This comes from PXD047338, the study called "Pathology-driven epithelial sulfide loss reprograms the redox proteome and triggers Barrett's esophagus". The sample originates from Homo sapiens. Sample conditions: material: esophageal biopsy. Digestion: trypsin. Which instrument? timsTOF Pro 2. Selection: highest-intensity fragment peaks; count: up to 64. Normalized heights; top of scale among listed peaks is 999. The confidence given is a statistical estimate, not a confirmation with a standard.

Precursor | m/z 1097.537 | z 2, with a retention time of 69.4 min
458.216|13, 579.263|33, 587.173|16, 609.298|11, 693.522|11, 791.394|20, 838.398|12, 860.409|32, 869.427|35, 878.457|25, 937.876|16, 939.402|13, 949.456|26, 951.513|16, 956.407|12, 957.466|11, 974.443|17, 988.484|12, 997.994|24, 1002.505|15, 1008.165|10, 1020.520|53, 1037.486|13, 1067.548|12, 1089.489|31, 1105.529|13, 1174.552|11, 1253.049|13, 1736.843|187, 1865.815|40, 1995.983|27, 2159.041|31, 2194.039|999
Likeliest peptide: TVQEPQGSM(+15.99)SIAASLVSEDTK - very likely, 90%
Modified residues: oxidation on M9; Chemical formula: C90H152N24O37S; Backbone bonds with an ion: 5 of 20; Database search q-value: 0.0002; Species: Homo sapiens; Observed mass: 2193.059 Da; Order not shown by the fragments: T1-E4, P5-M9, S10-I11, S14-V16, S17-K21
Explained peaks: 579.263 (y5+), 878.457 (y8+), 1020.520 (y10+), 1736.843 (y17+), 458.216 (b4+), 974.443 (b9+), 1174.552 (b11+), 1002.505 (y10-H2O+), 860.409 (y17-NH3++), 988.484 (y19-H2O++), 956.407 (b9-H2O+)